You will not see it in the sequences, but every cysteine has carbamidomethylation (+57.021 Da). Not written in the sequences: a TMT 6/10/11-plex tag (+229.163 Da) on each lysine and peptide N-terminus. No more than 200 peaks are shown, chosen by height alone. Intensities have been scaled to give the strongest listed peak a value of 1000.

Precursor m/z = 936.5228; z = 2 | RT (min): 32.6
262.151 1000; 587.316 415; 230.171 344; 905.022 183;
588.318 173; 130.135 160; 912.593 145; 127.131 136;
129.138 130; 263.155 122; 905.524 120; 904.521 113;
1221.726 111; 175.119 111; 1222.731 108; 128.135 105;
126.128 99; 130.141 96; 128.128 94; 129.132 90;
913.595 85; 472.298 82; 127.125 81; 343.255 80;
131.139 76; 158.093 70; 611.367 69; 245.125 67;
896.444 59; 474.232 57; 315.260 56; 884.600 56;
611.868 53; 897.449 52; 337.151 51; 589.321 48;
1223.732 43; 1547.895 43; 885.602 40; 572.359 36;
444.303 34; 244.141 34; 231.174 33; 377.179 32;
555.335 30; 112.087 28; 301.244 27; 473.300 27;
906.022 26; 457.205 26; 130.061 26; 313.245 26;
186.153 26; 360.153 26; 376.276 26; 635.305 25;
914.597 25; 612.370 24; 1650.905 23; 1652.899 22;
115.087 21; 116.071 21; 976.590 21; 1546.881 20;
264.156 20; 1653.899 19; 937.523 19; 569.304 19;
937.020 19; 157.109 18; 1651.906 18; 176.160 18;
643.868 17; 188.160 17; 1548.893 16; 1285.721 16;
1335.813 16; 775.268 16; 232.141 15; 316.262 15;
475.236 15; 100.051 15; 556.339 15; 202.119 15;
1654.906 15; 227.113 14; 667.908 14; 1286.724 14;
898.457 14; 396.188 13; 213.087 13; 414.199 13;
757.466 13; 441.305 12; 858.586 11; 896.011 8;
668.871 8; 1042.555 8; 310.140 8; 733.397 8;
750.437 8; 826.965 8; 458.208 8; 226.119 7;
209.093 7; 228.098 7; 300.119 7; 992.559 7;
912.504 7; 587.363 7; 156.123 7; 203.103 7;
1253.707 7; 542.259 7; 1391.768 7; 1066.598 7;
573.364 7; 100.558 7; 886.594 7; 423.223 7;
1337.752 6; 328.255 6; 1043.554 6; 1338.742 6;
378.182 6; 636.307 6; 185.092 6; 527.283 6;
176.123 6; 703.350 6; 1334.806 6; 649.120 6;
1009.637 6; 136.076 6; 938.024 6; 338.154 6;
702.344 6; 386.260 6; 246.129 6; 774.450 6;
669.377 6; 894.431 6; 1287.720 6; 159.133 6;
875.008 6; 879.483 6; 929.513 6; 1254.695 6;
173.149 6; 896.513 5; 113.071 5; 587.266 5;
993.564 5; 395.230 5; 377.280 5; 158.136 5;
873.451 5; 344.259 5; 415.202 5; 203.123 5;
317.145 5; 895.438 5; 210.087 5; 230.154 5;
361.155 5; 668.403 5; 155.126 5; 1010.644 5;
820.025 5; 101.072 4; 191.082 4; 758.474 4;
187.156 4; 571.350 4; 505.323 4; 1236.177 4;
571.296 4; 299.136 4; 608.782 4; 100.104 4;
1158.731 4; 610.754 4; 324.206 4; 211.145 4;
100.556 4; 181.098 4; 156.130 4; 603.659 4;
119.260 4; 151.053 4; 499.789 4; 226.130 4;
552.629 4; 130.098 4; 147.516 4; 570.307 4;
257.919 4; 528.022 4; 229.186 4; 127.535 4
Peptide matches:
* LEM(ox)KPPDIPDSR [confident]
Modified residues: oxidation on M3 | Elemental formula: C76[13C]8H140N18[15N]2O25S | Calculated monoisotopic mass: 1871.0228 Da | Error: +4.4 ppm | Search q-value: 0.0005 | Protein: Titin (Ttn, A2ASS6) | Residues: 9818-9829 | Taxon: Mus musculus | Observed mass: 1871.031 Da
Fragment assignments:
112.087,immonium R-NH3
126.128,reporter
127.125,reporter
127.131,reporter
128.128,reporter
128.135,reporter
129.132,reporter
129.138,reporter
130.135,reporter
130.141,reporter
131.139,reporter
157.109,y1-H2O
158.093,y1-NH3
175.119,y1
176.123,y1 M+1
185.092,int. PD-CO
211.145,int. IP
213.087,int. PD
230.171,tag ion
231.174,tag ion M+1
244.141,y2-H2O
245.125,y2-NH3
246.129,y2-NH3 M+1
262.151,y2
263.155,y2 M+1
264.156,y2 M+2
300.119,int. PDS
310.140,int. PPD
315.260,a1
316.262,a1 M+1
343.255,b1
344.259,b1 M+1
360.153,y3-NH3
361.155,y3-NH3 M+1
377.179,y3
378.182,y3 M+1
423.223,int. PPDI
444.303,a2
457.205,y4-NH3
458.208,y4-NH3 M+1
472.298,b2
473.300,b2 M+1
474.232,y4
475.236,y4 M+1
555.335,b3-CH4SO
556.339,b3-CH4SO M+1
569.304,y5-H2O
570.307,y5-H2O M+1
587.316,y5
588.318,y5 M+1
589.321,y5 M+2
635.305,int. PPDIPD
636.307,int. PPDIPD M+1
702.344,y6
896.444,y8
897.449,y8 M+1
898.457,y8 M+2
904.521,parent-CH4SO++
905.022,parent-CH4SO++ M+1
905.524,parent-CH4SO++ M+2
906.022,parent-CH4SO++ M+3
912.593,b4-CH4SO
913.595,b4-CH4SO M+1
914.597,b4-CH4SO M+2
976.590,b4
1221.726,b7-CH4SO
1222.731,b7-CH4SO M+1
1223.732,b7-CH4SO M+2
1253.707,y9
1285.721,b7
1286.724,b7 M+1
1287.720,b7 M+2
1334.806,b8-CH4SO
1546.881,b10-CH4SO

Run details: Organism(s): Mus musculus. Experimental condition: strain: C57BL/6 background; material: tibialis anterior muscle; health: mixed: healthy and Duchenne muscular dystrophy models; time: 80 weeks of age; multiplexed genotypes: wild type, mdx, mdx52 (3 mice each); fraction: IEF fraction 45. Proteolysis was carried out with trypsin. For these measurements the instrument was Q Exactive and fragmentation was done by HCD.